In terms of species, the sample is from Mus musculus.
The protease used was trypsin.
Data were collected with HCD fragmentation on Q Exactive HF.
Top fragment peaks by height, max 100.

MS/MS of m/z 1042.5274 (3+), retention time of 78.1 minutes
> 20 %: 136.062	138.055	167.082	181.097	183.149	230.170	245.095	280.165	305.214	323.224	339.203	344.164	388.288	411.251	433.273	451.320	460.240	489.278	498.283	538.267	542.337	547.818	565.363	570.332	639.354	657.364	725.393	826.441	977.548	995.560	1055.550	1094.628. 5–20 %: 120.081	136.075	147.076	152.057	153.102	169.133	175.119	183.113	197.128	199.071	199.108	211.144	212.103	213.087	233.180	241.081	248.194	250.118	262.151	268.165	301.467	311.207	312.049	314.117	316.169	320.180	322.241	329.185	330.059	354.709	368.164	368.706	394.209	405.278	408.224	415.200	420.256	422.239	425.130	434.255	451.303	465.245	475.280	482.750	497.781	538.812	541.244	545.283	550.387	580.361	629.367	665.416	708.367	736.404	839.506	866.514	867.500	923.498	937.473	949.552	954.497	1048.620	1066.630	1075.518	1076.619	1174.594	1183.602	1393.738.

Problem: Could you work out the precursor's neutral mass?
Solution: (m/z − 1.00728) × 3 = 3124.560 Da.

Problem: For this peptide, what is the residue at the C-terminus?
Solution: Lysine, symbol K.

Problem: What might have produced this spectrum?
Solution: (+304.21)-QHSPIQVPM(+15.99)VAGS(+79.97)PLGATQTC(+57.02)NK(+304.21) (confident, 99%)

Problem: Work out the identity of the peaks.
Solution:
| m/z | ion |
|---|---|
| 451.32 | y1 |
| 565.36 | y2 |
| 725.39 | y3 |
| 826.44 | y4 |
| 954.50 | y5 |
| 1055.55 | y6 |
| 1183.60 | y8 |
| 1393.74 | y10 |
| 433.27 | b1 |
| 570.33 | b2 |
| 657.36 | b3 |
| 329.19 | b3++ |
| 867.50 | b5 |
| 434.26 | b5++ |
| 995.56 | b6 |
| 498.28 | b6++ |
| 1094.63 | b7 |
| 547.82 | b7++ |
| 708.37 | y3-NH3 |
| 937.47 | y5-NH3 |
| 639.35 | b3-H2O |
| 320.18 | b3-H2O++ |
| 736.40 | b4-H2O |
| 368.71 | b4-H2O++ |
| 977.55 | b6-H2O |
| 489.28 | b6-H2O++ |
| 1076.62 | b7-H2O |
| 538.81 | b7-H2O++ |
| 405.28 | a1 |
| 542.34 | a2 |
| 629.37 | a3 |
| 839.51 | a5 |
| 1066.63 | a7 |
| 169.13 | int VP-CO |
| 183.15 | int PI-CO |
| 197.13 | int VP |
| 211.14 | int PI |
| 245.10 | int PM(+15.99) |
| 268.17 | int PLG |
| 339.20 | int PIQ |
| 344.16 | int VPM(+15.99) |
| 415.20 | int PM(+15.99)VA |
| 305.21 | intact tag |

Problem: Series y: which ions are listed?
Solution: y1, y2, y3, y4, y5, y6, y8 and y10.

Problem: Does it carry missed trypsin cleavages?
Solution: The peptide contains none.

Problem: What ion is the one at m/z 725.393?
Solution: Identity of m/z 725.393: y3 - the last 3 residues (CNK), charge 1+.